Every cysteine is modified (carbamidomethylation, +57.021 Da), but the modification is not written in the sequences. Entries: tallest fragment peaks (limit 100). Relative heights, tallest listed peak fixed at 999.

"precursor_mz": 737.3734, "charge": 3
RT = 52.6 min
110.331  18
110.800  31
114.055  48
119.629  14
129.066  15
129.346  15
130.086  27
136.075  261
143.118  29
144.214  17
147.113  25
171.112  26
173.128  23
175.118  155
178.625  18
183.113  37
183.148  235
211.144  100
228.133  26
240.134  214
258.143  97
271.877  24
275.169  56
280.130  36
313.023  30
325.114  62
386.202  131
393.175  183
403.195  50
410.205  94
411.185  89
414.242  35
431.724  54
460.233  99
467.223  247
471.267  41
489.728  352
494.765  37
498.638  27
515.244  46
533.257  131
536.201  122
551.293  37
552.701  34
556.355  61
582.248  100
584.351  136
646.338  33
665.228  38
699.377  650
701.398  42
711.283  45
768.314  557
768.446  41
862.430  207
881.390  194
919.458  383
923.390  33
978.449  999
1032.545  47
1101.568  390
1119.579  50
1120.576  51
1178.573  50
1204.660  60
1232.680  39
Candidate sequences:
#1 RGSLGIDYGLSLPLGEDYER, confident
Elemental formula: C97H152N26O33; Error: -1.4 ppm; Matched intensity: 78%; Cleavages seen: 15 of 19; Organism: Homo sapiens; Observed mass: 2209.098 Da; Order not shown by the fragments: R1-L4, Y18-E19
Fragment ions: 136.08 imm(Y), 143.12 int LG-CO, 171.11 int LG, 175.12 y1, 183.15 int LP-CO, 211.14 int LP, 240.13 int GSL-H2O, 258.14 int GSL, 414.24 b4, 431.72 b8^2+, 460.23 b9^2+, 467.22 y3, 471.27 b5, 489.73 y8^2+, 551.29 b11-H2O^2+, 556.36 a6, 582.25 y4, 584.35 b6, 646.34 y11^2+, 699.38 b7, 711.28 y5, 768.31 y6, 862.43 b8, 881.39 y7, 919.46 b9, 978.45 y8, 1032.55 b10, 1101.57 b11-H2O, 1119.58 b11, 1120.58 b11 isotope, 1178.57 y10

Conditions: Origin (species): Homo sapiens. Fragmentation: HCD.